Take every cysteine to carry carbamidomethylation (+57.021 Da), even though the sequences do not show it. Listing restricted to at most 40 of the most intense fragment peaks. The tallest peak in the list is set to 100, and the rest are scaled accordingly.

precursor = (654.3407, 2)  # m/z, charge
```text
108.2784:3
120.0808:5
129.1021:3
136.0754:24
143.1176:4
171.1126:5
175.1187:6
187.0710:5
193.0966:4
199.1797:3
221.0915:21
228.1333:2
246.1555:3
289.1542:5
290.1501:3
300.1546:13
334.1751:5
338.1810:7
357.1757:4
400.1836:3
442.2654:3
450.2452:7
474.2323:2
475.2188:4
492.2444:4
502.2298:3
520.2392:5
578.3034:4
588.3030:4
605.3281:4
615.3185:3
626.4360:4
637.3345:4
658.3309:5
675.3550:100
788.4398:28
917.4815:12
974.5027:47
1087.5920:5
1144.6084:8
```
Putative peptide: YGLGELPQGFAR (99%)
Modified residues: none | Molecular formula: C60H90N16O17 | Theoretical neutral mass: 1306.6670 Da | Intensity explained: 88% | Bond coverage: 10 of 11 | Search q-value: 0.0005 | Measured neutral mass: 1306.667 Da | Order not shown by the fragments: G9-F10
Assignments:
```text
108.2784:3 <n/a>
120.0808:5 <imm(F)>
129.1021:3 <n/a>
136.0754:24 <imm(Y)>
143.1176:4 <int(GL-28)>
171.1126:5 <int(GL)>
175.1187:6 <y1>
187.0710:5 <int(GE)>
193.0966:4 <a2>
199.1797:3 <n/a>
221.0915:21 <b2>
228.1333:2 <int(GLG)>
246.1555:3 <y2>
289.1542:5 <n/a>
290.1501:3 <n/a>
300.1546:13 <int(LGE)>
334.1751:5 <b3>
338.1810:7 <y6(2+)>
357.1757:4 <int(GLGE)>
400.1836:3 <n/a>
442.2654:3 <n/a>
450.2452:7 <y4>
474.2323:2 <n/a>
475.2188:4 <n/a>
492.2444:4 <a5>
502.2298:3 <b5-18>
520.2392:5 <b5>
578.3034:4 <y5>
588.3030:4 <n/a>
605.3281:4 <n/a>
615.3185:3 <b6-18>
626.4360:4 <n/a>
637.3345:4 <n/a>
658.3309:5 <y6-17>
675.3550:100 <y6>
788.4398:28 <y7>
917.4815:12 <y8>
974.5027:47 <y9>
1087.5920:5 <y10>
1144.6084:8 <y11>
```

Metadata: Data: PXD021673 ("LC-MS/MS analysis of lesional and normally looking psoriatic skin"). The sample derives from Homo sapiens. Sample conditions: material: healthy skin; clinical group: healthy volunteer. Protease used: trypsin. The spectra come from Q Exactive, and fragmentation was by HCD.